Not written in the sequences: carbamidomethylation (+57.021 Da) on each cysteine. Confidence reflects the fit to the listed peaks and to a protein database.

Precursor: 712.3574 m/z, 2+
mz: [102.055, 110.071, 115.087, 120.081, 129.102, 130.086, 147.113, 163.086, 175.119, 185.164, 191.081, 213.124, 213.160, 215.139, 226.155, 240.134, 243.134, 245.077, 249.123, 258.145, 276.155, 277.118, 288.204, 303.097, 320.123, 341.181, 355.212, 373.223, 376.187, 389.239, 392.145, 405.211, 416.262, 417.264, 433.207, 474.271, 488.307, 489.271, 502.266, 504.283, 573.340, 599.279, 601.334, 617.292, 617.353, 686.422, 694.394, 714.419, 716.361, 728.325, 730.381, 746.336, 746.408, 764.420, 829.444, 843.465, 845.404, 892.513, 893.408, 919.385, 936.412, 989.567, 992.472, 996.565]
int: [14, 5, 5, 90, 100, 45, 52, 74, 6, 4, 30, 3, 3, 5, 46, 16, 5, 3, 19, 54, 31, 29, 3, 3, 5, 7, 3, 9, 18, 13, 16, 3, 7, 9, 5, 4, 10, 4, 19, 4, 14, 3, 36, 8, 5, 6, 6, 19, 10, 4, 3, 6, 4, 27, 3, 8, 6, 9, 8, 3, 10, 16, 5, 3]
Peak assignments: 102.055 [Imm-E]; 120.081 [Imm-F]; 129.102 [y1-H2O]; 130.086 [y1-NH3]; 147.113 [y1]; 163.086 [a1]; 185.164 [int. VI-CO]; 191.081 [b1]; 213.160 [int. VI]; 215.139 [int. IE-CO]; 226.155 [int. PK]; 243.134 [int. IE]; 245.077 [int. ED]; 249.123 [int. FE-CO]; 258.145 [y2-H2O]; 276.155 [y2]; 277.118 [int. FE]; 320.123 [b2]; 341.181 [int. DPK]; 373.223 [int. PKF]; 376.187 [int. FEV]; 389.239 [y3]; 405.211 [int. KFE]; 488.307 [y4]; 489.271 [int. FEVI]; 502.266 [int. PKFE]; 504.283 [int. KFEV]; 601.334 [int. PKFEV]; 617.353 [y5]; 714.419 [int. PKFEVI]; 746.408 [y6-H2O]; 764.420 [y6]; 892.513 [y7]; 919.385 [b7-NH3]; 936.412 [b7]; 989.567 [y8]
First choice: (+43.01)-FEDPKFEVIEK
ID confidence: secure
Alternative assignments: none
Mods: carbamylation on the N-terminus | Calculated mass: 1422.7031 Da | Precursor mass error: -2.0 ppm | Matched intensity: 82% | Organism: Homo sapiens | Measured neutral mass: 1422.700 Da | Order not shown by the fragments: none

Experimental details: The sample was taken from Homo sapiens. The sample: clinical group: histologically normal; time: adult; material: monocytes; extract: basic reversed-phase peptide fractionation; method: basic reversed-phase fractionation, LTQ Orbitrap Velos; fraction: 17. Protease used: trypsin. Ion dissociation was performed by HCD.